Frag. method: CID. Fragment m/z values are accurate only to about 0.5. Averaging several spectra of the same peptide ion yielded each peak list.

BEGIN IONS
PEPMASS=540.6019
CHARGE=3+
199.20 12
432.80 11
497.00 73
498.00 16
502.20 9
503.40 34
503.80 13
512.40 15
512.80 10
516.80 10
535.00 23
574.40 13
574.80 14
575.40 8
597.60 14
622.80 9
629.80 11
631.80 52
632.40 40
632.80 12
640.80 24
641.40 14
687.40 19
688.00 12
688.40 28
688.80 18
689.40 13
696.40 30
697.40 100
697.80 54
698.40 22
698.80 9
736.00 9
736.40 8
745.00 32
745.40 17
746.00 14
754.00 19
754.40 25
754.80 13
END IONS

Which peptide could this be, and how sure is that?
#1 ILLKEEHEEHDDL: 0.99

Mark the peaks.
697.40: y_11(2+)
497.00: b_8(2+)
503.40: y_12(3+) or y_8-18(2+)
745.00: b_12(2+)
640.80: y_10(2+)
754.00: y_12(2+)
687.40: b_11(2+)
512.40: y_8(2+)
199.20: a_2
629.80: b_10(2+)
736.00: b_12-18(2+)